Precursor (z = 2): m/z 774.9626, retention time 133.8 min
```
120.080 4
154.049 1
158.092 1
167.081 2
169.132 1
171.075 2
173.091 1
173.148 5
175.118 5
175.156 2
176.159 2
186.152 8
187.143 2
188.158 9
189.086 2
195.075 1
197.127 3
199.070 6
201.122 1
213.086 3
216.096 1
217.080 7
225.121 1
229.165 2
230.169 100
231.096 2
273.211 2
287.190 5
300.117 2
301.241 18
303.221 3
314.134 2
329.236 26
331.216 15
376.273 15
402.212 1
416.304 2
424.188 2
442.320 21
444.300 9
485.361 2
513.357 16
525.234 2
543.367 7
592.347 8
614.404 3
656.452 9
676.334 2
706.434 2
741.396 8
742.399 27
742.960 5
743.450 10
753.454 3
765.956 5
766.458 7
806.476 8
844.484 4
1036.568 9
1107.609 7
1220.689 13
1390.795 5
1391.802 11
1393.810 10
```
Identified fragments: y1+ +K(tmt) at 376.273, y3+ +SE at 592.347, y5+ +TL at 806.476, y7+ +TE at 1036.568, y8+ +A at 1107.609, y9+ +L at 1220.689, b1+ +(tmt)-V at 329.236, b2+ +L at 442.320, b3+ +A at 513.357, b4+ +T at 614.404, b5+ +E at 743.450, b6+ +T at 844.484, a1+ at 301.241, a3+ at 485.361, p-H2O++ at 765.956, p-NH3++ at 766.458, intact tag at 230.169
Matches:
#1 (tmt)-VLATETLSEK(tmt) - 99%
Mods: a TMT 6/10/11-plex tag on the N-terminus and a TMT 6/10/11-plex tag on K10 | Molecular formula: C63[13C]8H123N13[15N]2O22 | Calculated mass: 1547.9176 Da | Precursor error: -4.5 ppm | Matched intensity: 57% | Cleavages seen: 8 of 9 | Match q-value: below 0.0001 | Precursor neutral mass: 1547.911 Da

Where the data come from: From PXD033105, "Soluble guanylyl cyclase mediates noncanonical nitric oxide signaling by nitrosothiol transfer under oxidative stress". The study's record names Mus musculus and Rattus norvegicus. Peptides were produced with trypsin as the protease. The data come from Q Exactive HF.